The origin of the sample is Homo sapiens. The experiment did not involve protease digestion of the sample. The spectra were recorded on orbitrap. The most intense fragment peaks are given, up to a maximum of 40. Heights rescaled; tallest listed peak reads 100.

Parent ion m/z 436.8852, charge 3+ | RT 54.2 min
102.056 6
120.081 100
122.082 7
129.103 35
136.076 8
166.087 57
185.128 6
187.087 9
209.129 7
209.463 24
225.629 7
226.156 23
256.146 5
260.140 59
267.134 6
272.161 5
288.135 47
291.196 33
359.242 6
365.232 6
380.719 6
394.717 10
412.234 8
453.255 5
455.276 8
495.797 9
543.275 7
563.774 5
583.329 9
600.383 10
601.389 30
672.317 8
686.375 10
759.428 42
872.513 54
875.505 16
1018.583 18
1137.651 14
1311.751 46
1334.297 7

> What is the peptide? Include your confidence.
KPWMEKNQTF
Match confidence: 0.99
Alternative assignments: nothing close

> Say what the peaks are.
[(120.08, "imm. F"), (166.09, "y1+"), (226.16, "b2+"), (412.23, "b3+"), (672.32, "b5+"), (209.13, "b2-NH3+"), (543.28, "b4+"), (267.13, "y2+"), (102.06, "imm. E"), (563.77, "b9-NH3++")]

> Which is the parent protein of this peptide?
Selenocysteine insertion sequence-binding protein 2-like (SECISBP2L, Q93073), residues 322 to 331.

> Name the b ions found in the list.
b2, b3, b4 and b5.